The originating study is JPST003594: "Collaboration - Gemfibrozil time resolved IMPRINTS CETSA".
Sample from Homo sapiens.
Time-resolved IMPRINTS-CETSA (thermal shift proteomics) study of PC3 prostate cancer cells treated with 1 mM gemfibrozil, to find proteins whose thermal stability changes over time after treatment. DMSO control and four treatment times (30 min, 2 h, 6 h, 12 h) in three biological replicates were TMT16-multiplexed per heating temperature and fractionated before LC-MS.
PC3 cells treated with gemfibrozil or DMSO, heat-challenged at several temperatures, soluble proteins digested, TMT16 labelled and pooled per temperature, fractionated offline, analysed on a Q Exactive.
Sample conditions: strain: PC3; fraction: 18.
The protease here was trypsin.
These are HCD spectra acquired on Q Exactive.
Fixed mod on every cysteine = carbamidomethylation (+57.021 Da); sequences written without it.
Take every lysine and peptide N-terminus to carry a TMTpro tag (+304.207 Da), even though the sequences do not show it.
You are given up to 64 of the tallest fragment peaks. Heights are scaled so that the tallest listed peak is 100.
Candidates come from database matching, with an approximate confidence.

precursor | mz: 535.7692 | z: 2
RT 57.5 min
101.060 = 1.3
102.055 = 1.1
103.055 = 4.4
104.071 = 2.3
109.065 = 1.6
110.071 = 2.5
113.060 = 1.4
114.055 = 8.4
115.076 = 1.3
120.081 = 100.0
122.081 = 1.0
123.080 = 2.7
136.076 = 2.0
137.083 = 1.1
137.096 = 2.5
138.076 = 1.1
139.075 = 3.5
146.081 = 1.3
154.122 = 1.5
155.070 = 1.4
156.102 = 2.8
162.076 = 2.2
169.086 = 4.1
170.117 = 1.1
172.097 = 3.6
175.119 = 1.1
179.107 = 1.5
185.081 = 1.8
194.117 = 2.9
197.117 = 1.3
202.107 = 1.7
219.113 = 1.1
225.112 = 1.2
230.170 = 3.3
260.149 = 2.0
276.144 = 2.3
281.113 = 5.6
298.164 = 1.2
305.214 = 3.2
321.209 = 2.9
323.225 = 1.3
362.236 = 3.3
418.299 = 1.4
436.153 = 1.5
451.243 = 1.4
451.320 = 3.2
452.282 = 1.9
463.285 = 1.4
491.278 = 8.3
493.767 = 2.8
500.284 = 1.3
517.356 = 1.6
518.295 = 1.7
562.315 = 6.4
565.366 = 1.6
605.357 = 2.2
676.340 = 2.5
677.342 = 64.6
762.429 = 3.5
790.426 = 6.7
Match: GEADLFD (fairly high)
Mass error: -1.3 ppm
Backbone bonds with an ion: 5 of 6
Specificity: one end was not made by the enzyme
Residues whose order the peaks leave open: F6-D7
Peak identities:
101.060 = 1.3 [unassigned]
102.055 = 1.1 [Imm-E]
103.055 = 4.4 [unassigned]
104.071 = 2.3 [unassigned]
109.065 = 1.6 [unassigned]
110.071 = 2.5 [unassigned]
113.060 = 1.4 [unassigned]
114.055 = 8.4 [unassigned]
115.076 = 1.3 [unassigned]
120.081 = 100.0 [Imm-F]
122.081 = 1.0 [unassigned]
123.080 = 2.7 [unassigned]
136.076 = 2.0 [unassigned]
137.083 = 1.1 [unassigned]
137.096 = 2.5 [unassigned]
138.076 = 1.1 [unassigned]
139.075 = 3.5 [unassigned]
146.081 = 1.3 [unassigned]
154.122 = 1.5 [unassigned]
155.070 = 1.4 [unassigned]
156.102 = 2.8 [unassigned]
162.076 = 2.2 [unassigned]
169.086 = 4.1 [unassigned]
170.117 = 1.1 [unassigned]
172.097 = 3.6 [unassigned]
175.119 = 1.1 [unassigned]
179.107 = 1.5 [unassigned]
185.081 = 1.8 [unassigned]
194.117 = 2.9 [unassigned]
197.117 = 1.3 [unassigned]
202.107 = 1.7 [unassigned]
219.113 = 1.1 [unassigned]
225.112 = 1.2 [unassigned]
230.170 = 3.3 [unassigned]
260.149 = 2.0 [unassigned]
276.144 = 2.3 [unassigned]
281.113 = 5.6 [y2]
298.164 = 1.2 [unassigned]
305.214 = 3.2 [whole tag]
321.209 = 2.9 [unassigned]
323.225 = 1.3 [unassigned]
362.236 = 3.3 [b1]
418.299 = 1.4 [unassigned]
436.153 = 1.5 [unassigned]
451.243 = 1.4 [unassigned]
451.320 = 3.2 [unassigned]
452.282 = 1.9 [unassigned]
463.285 = 1.4 [a2]
491.278 = 8.3 [b2]
493.767 = 2.8 [unassigned]
500.284 = 1.3 [unassigned]
517.356 = 1.6 [unassigned]
518.295 = 1.7 [unassigned]
562.315 = 6.4 [b3]
565.366 = 1.6 [unassigned]
605.357 = 2.2 [unassigned]
676.340 = 2.5 [unassigned]
677.342 = 64.6 [b4]
762.429 = 3.5 [a5]
790.426 = 6.7 [b5]